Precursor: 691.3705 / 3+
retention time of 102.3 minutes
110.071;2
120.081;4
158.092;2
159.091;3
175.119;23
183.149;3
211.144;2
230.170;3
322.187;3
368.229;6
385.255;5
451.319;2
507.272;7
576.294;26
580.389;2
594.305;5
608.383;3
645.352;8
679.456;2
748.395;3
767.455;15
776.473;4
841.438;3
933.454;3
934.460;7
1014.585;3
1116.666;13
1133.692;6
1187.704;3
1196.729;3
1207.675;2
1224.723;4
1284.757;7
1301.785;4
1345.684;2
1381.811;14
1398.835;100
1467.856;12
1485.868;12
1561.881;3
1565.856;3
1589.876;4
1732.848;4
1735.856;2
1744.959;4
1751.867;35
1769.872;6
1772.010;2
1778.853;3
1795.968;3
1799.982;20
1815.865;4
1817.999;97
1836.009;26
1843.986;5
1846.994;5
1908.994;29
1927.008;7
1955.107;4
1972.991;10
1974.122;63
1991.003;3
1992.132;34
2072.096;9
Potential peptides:
1. (+304.21)-SDS(+79.97)PPAPLRPWVPLR (very strong, 98%)
Mods: a TMTpro tag on the N-terminus and phosphorylation on S3 | Molecular formula: C86[13C]7H148N23[15N]2O26P | Precursor error: -2.1 ppm | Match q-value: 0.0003 | Precursor neutral mass: 2071.090 Da | Order not fixed by the main ion series: S1-D2, P5-A6, P7-R9, P10-V12, P13-L14
Peaks accounted for:
175.119  y1
385.255  y3
767.455  y6
1133.692  y9
1301.785  y11
1398.835  y12
507.272  b2
158.092  y1-NH3
368.229  y3-NH3
1116.666  y9-NH3
1187.704  y10-NH3
1284.757  y11-NH3
1381.811  y12-NH3
1467.856  y13-H3PO4
576.294  b3-H3PO4
841.438  b6-H3PO4
1207.675  b9-H3PO4
1589.876  b12-H3PO4
2072.096  prec
159.091  imm. W

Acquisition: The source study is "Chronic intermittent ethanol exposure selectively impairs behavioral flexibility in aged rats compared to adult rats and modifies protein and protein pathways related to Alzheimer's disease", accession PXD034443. Sample origin: Rattus norvegicus. Conditions of this sample: material: hippocampus; time: young adult (8 weeks old at start); extract: phosphopeptide enrichment; tmt mix: ethanol gavage and water gavage rats; fraction: 3. Enzymatic digestion was performed using trypsin. The measurements were made on Q Exactive HF.